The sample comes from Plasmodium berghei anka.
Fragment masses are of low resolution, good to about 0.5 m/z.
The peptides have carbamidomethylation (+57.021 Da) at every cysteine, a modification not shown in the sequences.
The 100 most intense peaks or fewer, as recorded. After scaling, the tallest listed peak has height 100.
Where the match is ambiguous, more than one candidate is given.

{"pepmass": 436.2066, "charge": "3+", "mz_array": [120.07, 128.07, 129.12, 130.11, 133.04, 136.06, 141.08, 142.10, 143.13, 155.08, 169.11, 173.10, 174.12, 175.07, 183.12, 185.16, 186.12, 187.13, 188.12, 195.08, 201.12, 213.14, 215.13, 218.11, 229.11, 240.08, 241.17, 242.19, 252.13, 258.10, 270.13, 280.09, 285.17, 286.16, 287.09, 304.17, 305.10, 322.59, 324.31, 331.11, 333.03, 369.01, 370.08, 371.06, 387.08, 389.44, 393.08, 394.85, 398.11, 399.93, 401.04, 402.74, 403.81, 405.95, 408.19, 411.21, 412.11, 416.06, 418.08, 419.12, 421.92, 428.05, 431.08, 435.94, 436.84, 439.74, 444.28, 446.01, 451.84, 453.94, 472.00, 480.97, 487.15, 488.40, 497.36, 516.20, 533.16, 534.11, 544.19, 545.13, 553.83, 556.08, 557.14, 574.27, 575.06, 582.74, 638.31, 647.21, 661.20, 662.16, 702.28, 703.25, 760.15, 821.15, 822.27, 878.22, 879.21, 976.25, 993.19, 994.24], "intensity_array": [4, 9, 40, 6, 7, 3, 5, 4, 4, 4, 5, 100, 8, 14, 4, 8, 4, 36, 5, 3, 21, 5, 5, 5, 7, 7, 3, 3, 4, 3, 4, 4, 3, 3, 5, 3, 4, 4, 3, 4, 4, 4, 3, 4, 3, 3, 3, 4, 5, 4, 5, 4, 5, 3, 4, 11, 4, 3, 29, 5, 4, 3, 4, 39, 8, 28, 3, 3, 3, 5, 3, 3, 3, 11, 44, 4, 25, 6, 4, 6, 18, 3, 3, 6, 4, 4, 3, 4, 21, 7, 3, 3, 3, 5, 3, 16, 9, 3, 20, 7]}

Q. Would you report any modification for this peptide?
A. No, none.

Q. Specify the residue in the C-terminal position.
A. Arginine (R).

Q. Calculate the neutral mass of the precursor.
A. Subtract 1.00728 from the m/z and multiply the result by 3: 1305.598 Da.

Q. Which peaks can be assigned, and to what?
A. 175.07: y1, 418.08: y3, 533.16: y4, 661.20: y5, 878.22: y7, 439.74: y7^2+, 993.19: y8, 497.36: y8^2+, 553.83: y9^2+, 201.12: b2, 173.10: a2, 411.21: y6^2+ or b4-H2O, 488.40: y8-H2O^2+ or y8-NH3^2+, 419.12: y3 isotope, 534.11: y4 isotope, 662.16: y5 isotope, 879.21: y7 isotope, 994.24: y8 isotope

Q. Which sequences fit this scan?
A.
  TVIDGCKDNER	99%

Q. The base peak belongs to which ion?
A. The ion a2 accounts for m/z 173.10: the first 2 residues (TV), charge 1+, minus CO.

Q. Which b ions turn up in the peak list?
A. b2.

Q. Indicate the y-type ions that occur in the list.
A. y1, y3, y4, y5, y7, y8 and y9.

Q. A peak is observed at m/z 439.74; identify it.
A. m/z 439.74 represents y7^2+, namely the last 7 residues (GCKDNER), charge 2+.